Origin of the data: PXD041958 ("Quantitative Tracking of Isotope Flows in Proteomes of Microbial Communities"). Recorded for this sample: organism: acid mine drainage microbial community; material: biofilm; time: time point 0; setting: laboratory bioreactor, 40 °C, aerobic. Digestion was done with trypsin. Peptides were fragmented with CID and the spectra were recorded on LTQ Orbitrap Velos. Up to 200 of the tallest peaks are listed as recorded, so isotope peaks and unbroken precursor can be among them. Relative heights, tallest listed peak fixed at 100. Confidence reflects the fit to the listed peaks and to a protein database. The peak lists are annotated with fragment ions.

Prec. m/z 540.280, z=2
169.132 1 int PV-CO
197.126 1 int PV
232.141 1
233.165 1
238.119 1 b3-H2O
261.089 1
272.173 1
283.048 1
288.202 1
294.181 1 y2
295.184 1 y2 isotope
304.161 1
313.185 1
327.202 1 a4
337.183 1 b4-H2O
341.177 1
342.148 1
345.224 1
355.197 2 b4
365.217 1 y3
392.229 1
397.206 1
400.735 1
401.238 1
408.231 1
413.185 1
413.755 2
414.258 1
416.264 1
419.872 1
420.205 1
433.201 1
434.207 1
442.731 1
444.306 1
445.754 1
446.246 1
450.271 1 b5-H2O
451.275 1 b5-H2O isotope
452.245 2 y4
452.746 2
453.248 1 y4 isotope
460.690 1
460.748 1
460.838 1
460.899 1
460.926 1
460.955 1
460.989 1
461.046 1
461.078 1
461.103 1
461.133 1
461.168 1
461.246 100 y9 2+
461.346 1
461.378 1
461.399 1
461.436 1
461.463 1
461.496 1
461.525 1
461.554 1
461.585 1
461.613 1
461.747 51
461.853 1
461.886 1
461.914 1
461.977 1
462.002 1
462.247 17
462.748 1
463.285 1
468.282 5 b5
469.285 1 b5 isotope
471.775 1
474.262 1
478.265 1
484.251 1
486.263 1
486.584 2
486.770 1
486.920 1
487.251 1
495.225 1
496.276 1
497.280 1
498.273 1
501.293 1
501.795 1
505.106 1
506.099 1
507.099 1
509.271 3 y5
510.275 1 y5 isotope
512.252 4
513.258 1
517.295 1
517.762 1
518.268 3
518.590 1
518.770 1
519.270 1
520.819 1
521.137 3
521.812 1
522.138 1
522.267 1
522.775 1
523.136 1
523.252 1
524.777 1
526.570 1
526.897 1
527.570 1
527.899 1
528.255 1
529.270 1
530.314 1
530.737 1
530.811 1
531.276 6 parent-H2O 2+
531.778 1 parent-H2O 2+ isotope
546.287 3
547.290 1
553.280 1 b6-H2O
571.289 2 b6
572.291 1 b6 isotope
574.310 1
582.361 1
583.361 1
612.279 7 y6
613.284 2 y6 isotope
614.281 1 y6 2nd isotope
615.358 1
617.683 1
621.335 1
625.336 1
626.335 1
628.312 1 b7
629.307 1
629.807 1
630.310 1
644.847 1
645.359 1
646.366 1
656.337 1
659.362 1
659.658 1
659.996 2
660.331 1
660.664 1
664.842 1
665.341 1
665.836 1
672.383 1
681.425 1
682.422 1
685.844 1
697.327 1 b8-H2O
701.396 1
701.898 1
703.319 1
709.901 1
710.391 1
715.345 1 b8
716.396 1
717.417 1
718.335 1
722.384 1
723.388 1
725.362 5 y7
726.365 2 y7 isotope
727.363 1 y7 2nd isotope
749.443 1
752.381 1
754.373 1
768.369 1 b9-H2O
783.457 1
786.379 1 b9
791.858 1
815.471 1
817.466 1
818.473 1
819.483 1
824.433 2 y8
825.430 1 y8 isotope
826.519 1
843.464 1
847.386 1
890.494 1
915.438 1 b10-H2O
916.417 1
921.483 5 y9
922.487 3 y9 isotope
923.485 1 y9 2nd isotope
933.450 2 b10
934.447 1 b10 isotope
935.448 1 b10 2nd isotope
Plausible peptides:
1. GTPVLCGSAFK (prob. 99%)
Calculated mass: 1078.5481 Da
Share of listed intensity explained: 51%
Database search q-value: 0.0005
Order not shown by the fragments: G1-T2